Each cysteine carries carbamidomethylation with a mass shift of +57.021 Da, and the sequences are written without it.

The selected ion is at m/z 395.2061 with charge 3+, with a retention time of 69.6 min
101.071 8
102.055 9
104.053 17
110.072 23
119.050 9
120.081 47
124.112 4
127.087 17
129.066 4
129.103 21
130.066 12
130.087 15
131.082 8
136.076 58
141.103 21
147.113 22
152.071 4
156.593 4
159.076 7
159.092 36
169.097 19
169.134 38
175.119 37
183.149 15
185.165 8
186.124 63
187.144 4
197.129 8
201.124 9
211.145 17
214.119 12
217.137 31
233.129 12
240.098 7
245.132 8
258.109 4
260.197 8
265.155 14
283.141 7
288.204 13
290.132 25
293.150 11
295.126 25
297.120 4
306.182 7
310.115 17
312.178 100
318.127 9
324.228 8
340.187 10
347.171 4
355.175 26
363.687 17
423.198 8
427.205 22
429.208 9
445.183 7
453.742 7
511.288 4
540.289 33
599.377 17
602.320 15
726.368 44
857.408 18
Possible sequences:
#1 NVIMWLDHR 0.99
Mods: none | Chemical formula: C53H82N16O13S | Monoisotopic mass: 1182.5968 Da | Error: -0.3 ppm | Cleavages seen: 7 of 8 | Taxon: Homo sapiens | Precursor neutral mass: 1182.596 Da
Annotation:
101.071 8 n/a
102.055 9 n/a
104.053 17 immonium M
110.072 23 immonium H
119.050 9 n/a
120.081 47 n/a
124.112 4 n/a
127.087 17 n/a
129.066 4 n/a
129.103 21 n/a
130.066 12 n/a
130.087 15 n/a
131.082 8 n/a
136.076 58 n/a
141.103 21 n/a
147.113 22 n/a
152.071 4 n/a
156.593 4 y_2²⁺
159.076 7 n/a
159.092 36 immonium W
169.097 19 n/a
169.134 38 n/a
175.119 37 y_1
183.149 15 n/a
185.165 8 n/a
186.124 63 a_2
187.144 4 n/a
197.129 8 n/a
201.124 9 n/a
211.145 17 n/a
214.119 12 b_2
217.137 31 internal-IM-CO
233.129 12 n/a
240.098 7 n/a
245.132 8 internal-IM
258.109 4 n/a
260.197 8 n/a
265.155 14 n/a
283.141 7 n/a
288.204 13 n/a
290.132 25 internal-MW-CO
293.150 11 n/a
295.126 25 n/a
297.120 4 n/a
306.182 7 n/a
310.115 17 n/a
312.178 100 y_2
318.127 9 internal-MW
324.228 8 n/a
340.187 10 n/a
347.171 4 n/a
355.175 26 y_5-NH3²⁺
363.687 17 y_5²⁺
423.198 8 n/a
427.205 22 y_3
429.208 9 y_6²⁺
445.183 7 n/a
453.742 7 n/a
511.288 4 n/a
540.289 33 y_4
599.377 17 n/a
602.320 15 n/a
726.368 44 y_5
857.408 18 y_6

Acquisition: Organism of origin: Homo sapiens. Sample details: material: bladder tissue; method: LC-MS/MS, Q Exactive HF. Digestion was done with trypsin. Peptides were fragmented with HCD.